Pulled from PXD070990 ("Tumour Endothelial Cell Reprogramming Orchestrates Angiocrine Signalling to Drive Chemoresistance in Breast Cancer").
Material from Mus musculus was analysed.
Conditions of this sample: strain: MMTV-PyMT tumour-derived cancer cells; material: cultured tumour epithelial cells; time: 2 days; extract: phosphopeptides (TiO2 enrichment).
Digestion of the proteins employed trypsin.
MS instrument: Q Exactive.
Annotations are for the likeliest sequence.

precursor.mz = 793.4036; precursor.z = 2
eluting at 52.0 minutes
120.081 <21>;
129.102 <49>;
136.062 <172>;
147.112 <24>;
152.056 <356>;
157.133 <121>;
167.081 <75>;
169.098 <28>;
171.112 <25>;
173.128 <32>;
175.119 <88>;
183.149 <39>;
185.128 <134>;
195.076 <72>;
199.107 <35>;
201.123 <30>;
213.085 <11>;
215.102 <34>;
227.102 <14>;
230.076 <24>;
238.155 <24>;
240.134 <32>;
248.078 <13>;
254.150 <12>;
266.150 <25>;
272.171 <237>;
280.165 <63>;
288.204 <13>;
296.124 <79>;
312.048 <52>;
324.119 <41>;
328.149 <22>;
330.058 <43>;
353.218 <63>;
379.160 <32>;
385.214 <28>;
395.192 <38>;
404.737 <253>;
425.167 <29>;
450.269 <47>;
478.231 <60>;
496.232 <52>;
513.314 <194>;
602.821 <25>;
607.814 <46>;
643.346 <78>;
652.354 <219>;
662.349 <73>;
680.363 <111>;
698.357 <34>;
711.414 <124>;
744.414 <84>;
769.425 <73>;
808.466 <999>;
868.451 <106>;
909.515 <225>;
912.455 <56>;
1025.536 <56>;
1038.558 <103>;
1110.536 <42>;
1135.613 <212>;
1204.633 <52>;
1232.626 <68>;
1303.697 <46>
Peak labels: 157.13 a(2), 171.11 TP-CO internal, 175.12 y(1), 185.13 b(2), 199.11 TP internal, 227.10 PE internal, 288.20 y(2), 328.15 PET internal, 353.22 b(4)-H3PO4, 404.74 y(8) 2+, 450.27 b(5)-H3PO4, 513.31 y(5), 602.82 y(12)-H3PO4 2+, 652.35 y(13)-H3PO4 2+, 680.36 b(7)-H3PO4, 711.41 y(7), 744.41 precursor-H3PO4 2+, 808.47 y(8), 909.52 y(9), 1038.56 y(10), 1135.61 y(11), 1204.63 y(12)-H3PO4, 1303.70 y(13)-H3PO4
Rank 1: ALVS(ph)PETPPTPGALR
Confidence: confident
Other possibilities: -
Modifications: phosphorylation on S4; Molecular formula: C67H113N18O24P; Precursor error: +0.9 ppm; Share of listed intensity explained: 57%; Bonds covered: 9 of 14; Species: Mus musculus; Precursor neutral mass: 1584.793 Da